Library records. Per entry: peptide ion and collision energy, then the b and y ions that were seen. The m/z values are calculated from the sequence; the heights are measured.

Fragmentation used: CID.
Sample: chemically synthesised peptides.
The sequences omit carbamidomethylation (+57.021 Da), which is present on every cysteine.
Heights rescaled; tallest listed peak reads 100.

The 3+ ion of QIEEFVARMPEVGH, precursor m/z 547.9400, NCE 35
156.08 3 y1
213.10 6 y2
242.15 6 b2
269.63 11 y5(2+)
312.17 11 y3
413.21 26 y7(2+)
441.21 3 y4
448.72 77 y8(2+)
487.26 6 b8(2+)
498.26 80 y9(2+)
538.26 29 y5
571.79 100 y10(2+)
636.31 57 y11(2+)
665.83 3 b11(2+)
669.30 17 y6
700.84 97 y12(2+)
715.36 6 b12(2+)
743.87 9 b13(2+)
757.38 3 y13(2+)

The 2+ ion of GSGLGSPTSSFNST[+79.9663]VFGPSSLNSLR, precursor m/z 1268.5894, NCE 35
375.24 2 y3
489.28 7 y4
602.36 4 y5
657.32 2 b8
689.39 11 y6
722.85 1 y13(2+)
744.35 2 b9
776.43 3 y7
779.87 1 y14(2+)
831.38 2 b10
853.40 2 y15(2+)
873.48 38 y8
896.92 3 y16(2+)
930.50 100 y9
940.43 2 y17(2+)
978.45 3 b11
990.96 7 y18(2+)
1039.48 17 y19(2+)
1077.57 88 y10
1083.00 3 y20(2+)
1092.50 7 b12
1111.51 6 y21(2+)
1168.05 5 y22(2+)
1176.64 26 y11
1179.53 5 b13
1196.56 9 y23(2+)
1240.08 3 y24(2+)
1357.65 4 y12
1360.54 1 b14
1444.68 8 y13
1459.61 2 b15
1558.73 8 y14
1606.68 3 b16
1663.70 2 b17
1705.79 5 y15
1792.83 5 y16
1847.78 2 b19
1879.86 5 y17
1980.91 3 y18

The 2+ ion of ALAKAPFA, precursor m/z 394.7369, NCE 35
185.13 35 b2
237.12 2 y2
256.17 3 b3
276.68 2 b6(2+)
334.18 3 y3
350.21 12 b7(2+)
359.22 5 y7(2+)
384.26 1 b4
405.21 2 y4
455.30 3 b5
533.31 5 y5
552.35 3 b6
604.35 100 y6
699.42 20 b7

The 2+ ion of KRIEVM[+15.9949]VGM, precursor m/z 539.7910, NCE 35
207.08 13 y2
285.20 4 b2
306.15 15 y3
313.70 2 b5(2+)
387.22 27 b6(2+)
398.29 4 b3
436.75 100 b7(2+)
453.18 14 y4
465.27 71 b8(2+)
475.74 7 y8(2+)
527.33 18 b4
552.25 4 y5
626.40 29 b5
773.43 46 b6
794.38 4 y7
872.50 12 b7
929.52 6 b8
950.48 3 y8

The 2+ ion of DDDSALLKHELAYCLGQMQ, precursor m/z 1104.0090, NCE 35
346.09 2 b3
406.18 3 y3
433.12 2 b4
463.20 10 y4
504.16 8 b5
576.28 15 y5
617.24 17 b6
619.31 2 b11(2+)
654.83 2 b12(2+)
675.30 1 y11(2+)
730.33 15 b7
736.31 44 y6
739.35 1 y12(2+)
795.89 5 y13(2+)
816.37 8 b14(2+)
852.43 12 y14(2+)
858.42 15 b8
872.91 13 b15(2+)
887.95 8 y15(2+)
899.38 37 y7
901.42 10 b16(2+)
931.47 54 y16(2+)
965.45 79 b17(2+)
970.41 17 y8
988.98 47 y17(2+)
995.48 5 b9
1030.97 100 b18(2+)
1046.50 39 y18(2+)
1083.50 11 y9
1124.52 24 b10
1212.54 6 y10
1237.61 53 b11
1308.64 75 b12
1349.60 28 y11
1471.71 86 b13
1477.69 27 y12
1590.78 11 y13
1631.74 19 b14
1703.86 3 y14
1744.82 28 b15
1801.84 8 b16
1929.90 4 b17

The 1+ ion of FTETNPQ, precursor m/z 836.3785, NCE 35
244.13 20 y2
358.17 5 y3
378.17 4 b3
459.22 6 y4
479.21 3 b4
588.26 2 y5
593.26 100 b5
690.31 8 b6

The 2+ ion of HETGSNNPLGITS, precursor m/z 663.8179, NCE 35
207.10 12 y2
320.18 1 y3
368.16 2 b3
377.20 3 y4
419.18 2 b8(2+)
475.72 2 b9(2+)
490.29 2 y5
504.23 13 b10(2+)
560.77 89 b11(2+)
587.34 17 y6
611.30 100 b12(2+)
626.25 4 b6
701.38 4 y7
740.30 19 b7
815.43 3 y8
837.35 2 b8
902.46 2 y9
950.43 22 b9
959.48 3 y10
1007.45 19 b10
1120.54 72 b11

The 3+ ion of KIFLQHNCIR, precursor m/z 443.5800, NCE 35
175.12 3 y1
224.62 1 y3(2+)
242.19 4 b2
288.20 3 y2
350.17 15 y5(2+)
384.23 8 b6(2+)
389.25 3 b3
414.20 7 y6(2+)
448.23 5 y3
470.74 16 y7(2+)
502.34 4 b4
521.27 2 b8(2+)
544.28 100 y8(2+)
562.28 27 y4
577.81 2 b9(2+)
600.82 100 y9(2+)
630.40 4 b5
699.34 13 y5
827.39 4 y6
940.48 2 y7

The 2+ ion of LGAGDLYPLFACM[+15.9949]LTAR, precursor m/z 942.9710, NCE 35
414.20 4 b5
527.28 3 b6
598.30 2 y10(2+)
679.83 2 y11(2+)
690.35 14 b7
767.35 5 y6
838.39 11 y7
900.48 3 b9
985.46 9 y8
1047.55 4 b10
1098.54 2 y9
1118.59 2 b11
1195.60 100 y10
1358.66 20 y11
1471.74 4 y12